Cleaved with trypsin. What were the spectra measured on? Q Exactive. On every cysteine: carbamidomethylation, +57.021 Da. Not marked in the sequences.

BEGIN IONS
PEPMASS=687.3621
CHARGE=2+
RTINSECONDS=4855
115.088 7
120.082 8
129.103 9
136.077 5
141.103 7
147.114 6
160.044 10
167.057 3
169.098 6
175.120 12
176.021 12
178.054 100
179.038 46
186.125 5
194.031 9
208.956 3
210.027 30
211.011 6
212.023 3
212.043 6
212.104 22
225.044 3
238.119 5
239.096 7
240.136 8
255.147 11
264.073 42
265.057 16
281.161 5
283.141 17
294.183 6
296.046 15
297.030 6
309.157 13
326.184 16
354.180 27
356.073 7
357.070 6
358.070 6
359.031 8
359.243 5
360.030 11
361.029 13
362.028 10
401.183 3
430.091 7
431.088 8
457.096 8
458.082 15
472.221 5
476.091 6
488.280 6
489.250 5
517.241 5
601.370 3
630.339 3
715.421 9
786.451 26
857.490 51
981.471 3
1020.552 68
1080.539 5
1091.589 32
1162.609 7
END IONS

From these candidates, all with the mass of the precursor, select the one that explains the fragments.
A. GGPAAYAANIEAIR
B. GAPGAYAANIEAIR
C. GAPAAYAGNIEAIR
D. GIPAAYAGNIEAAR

Candidate A, GGPAAYAANIEAIR.

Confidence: firm, 99%
Labelled peaks: 175.120 y1; 359.243 y3; 488.280 y4; 601.370 y5; 715.421 y6; 786.451 y7; 857.490 y8; 1020.552 y9; 1091.589 y10; 630.339 y12++; 212.104 b3; 283.141 b4; 354.180 b5; 517.241 b6; 255.147 a4; 326.184 a5; 489.250 a6; 240.136 internal-PAA; 136.077 imm. Y